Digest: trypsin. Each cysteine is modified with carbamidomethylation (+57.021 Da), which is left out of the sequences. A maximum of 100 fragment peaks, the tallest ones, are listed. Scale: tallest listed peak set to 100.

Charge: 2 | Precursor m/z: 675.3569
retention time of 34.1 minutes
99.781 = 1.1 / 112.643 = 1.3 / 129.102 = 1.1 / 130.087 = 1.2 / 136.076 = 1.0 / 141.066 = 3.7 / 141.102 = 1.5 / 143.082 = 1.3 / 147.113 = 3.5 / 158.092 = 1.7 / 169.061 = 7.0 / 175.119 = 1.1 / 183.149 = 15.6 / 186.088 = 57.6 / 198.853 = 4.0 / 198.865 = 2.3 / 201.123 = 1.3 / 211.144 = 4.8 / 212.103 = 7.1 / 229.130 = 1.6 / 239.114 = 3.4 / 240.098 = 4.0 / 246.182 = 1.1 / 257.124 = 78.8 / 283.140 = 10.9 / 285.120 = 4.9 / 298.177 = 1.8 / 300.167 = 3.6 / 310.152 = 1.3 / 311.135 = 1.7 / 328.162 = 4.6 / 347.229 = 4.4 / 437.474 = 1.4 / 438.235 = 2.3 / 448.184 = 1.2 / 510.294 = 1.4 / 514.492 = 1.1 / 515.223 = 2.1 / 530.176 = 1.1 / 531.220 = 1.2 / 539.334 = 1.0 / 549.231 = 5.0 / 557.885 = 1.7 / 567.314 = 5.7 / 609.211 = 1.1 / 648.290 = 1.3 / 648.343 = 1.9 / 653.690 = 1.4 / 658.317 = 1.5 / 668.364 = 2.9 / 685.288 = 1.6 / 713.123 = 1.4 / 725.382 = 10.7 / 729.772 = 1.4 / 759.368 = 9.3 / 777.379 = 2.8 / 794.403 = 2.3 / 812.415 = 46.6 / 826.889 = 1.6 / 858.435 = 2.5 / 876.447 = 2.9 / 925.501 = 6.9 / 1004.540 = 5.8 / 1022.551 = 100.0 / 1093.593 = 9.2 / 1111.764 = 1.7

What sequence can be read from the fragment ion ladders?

The precursor has m/z 675.3569 and charge 2+, which gives a neutral mass of 1348.699 Da.

y ions read from the C-terminal end; the starting point is water plus a proton (19.018):
y1 147.113: +128.095 = K
y2 246.182: +99.069 = V
y3 347.229: +101.047 = T
y4 510.294: +163.065 = Y
y5 567.314: +57.020 = G
y6 668.364: +101.050 = T
y7 725.382: +57.018 = G
y8 812.415: +87.033 = S
y9 925.501: +113.086 = L/I
y10 1022.551: +97.050 = P
y11 1093.593: +71.042 = A
What remains between the final y ion and the whole peptide (MH+)? 256.11 = tentatively Q + Q

b series, N-terminal end first, starting from the mass of a proton (1.007):
b2 186.088: +185.081 = possibly A + N, or G + Q
b3 257.124: +71.036 = A
b4 328.162: +71.038 = A

Result: [185.081 Da]AAPLSGTGYTVK, incomplete where a mass is shown. I and L are not distinguished.

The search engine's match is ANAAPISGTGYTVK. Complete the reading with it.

185.081: AN, 185.080 by calculation
Calculated mass 1348.699 Da; observed 1348.699 Da.

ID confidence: confident
Fragment matches: 129.102 y1-H2O, 130.087 y1-NH3, 136.076 imm(Y), 143.082 int. AA, 147.113 y1, 158.092 a2, 169.061 b2-NH3, 183.149 int. PI-CO, 186.088 b2, 201.123 int. IS, 211.144 int. PI, 229.130 a3, 239.114 b3-H2O, 240.098 b3-NH3, 246.182 y2, 257.124 b3, 298.177 int. PIS, 300.167 a4, 310.152 b4-H2O, 311.135 b4-NH3, 328.162 b4, 347.229 y3, 510.294 y4, 567.314 y5, 668.364 y6, 725.382 y7, 794.403 y8-H2O, 812.415 y8, 925.501 y9, 1004.540 y10-H2O, 1022.551 y10, 1093.593 y11